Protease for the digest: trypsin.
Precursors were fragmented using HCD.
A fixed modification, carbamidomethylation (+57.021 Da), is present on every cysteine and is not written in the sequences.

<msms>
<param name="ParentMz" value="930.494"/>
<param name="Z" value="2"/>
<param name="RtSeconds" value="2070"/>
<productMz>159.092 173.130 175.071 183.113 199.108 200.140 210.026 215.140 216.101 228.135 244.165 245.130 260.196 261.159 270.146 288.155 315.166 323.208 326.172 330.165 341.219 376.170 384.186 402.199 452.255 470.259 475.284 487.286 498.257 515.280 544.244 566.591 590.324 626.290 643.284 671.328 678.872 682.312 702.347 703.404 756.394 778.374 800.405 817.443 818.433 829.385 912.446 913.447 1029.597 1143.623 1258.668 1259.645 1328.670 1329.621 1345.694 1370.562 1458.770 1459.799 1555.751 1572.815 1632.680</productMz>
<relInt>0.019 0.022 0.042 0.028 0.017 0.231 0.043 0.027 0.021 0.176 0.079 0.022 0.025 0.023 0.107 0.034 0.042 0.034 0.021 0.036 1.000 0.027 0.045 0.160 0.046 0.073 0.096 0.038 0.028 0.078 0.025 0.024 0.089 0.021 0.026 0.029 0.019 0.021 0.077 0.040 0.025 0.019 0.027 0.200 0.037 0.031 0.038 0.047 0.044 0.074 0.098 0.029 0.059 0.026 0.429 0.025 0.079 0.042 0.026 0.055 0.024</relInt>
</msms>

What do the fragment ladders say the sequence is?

Charge 2+ and m/z 930.494 put the neutral mass of the precursor at 1858.973 Da.

Reading from the C-terminal end, the y series starts at water plus a proton (19.018):
y2 260.196: +241.178 = a gap, perhaps K + L/I
y4 475.284: +215.088 = a gap, perhaps N + T, or Q + S
y5 590.324: +115.040 = D
y6 703.404: +113.080 = L/I
y7 817.443: +114.039 = N
y9 1029.597: +212.154 = a gap, perhaps L/I + V
y10 1143.623: +114.026 = N
y11 1258.668: +115.045 = D
y12 1345.694: +87.026 = S
y13 1458.770: +113.076 = L/I
y14 1572.815: +114.045 = N
Gap from the last y ion to MH+: 287.17 = an unassigned stretch

b-ion series, N-terminus onward, starting at 1.007 (a proton):
b2 175.071: +174.064 = maybe S + S
b3 288.155: +113.084 = L/I
b4 402.199: +114.044 = N
b5 515.280: +113.081 = L/I

Sequence with mass gaps: [174.064 Da]LNLSDN[212.154 Da]NLD[215.088 Da][241.178 Da]. I and L are not distinguished.

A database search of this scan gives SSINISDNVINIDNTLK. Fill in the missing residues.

The gap of 174.064 is SS, calculated 174.064.
The gap of 212.154 is VI, calculated 212.152.
The gap of 215.088 is NT, calculated 215.091.
The gap of 241.178 is LK, calculated 241.179.
The whole peptide comes to 1858.964 Da, against 1858.973 measured.

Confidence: 0.99
Annotated peaks: {"b2": 175.071, "int. IN-28": 200.140, "int. TL": 215.140, "int. IN": 228.135, "y2": 260.196, "b3-18": 270.146, "b3": 288.155, "int. SIN": 315.166, "int. INI": 341.219, "b4-18": 384.186, "b4": 402.199, "y4": 475.284, "a5": 487.286, "b5-17": 498.257, "b5": 515.280, "y5": 590.324, "y6": 703.404, "y7-17": 800.405, "y7": 817.443, "b9-18": 912.446, "y9": 1029.597, "y10": 1143.623, "y11": 1258.668, "y12-17": 1328.670, "y12": 1345.694, "y13": 1458.770, "y14": 1572.815}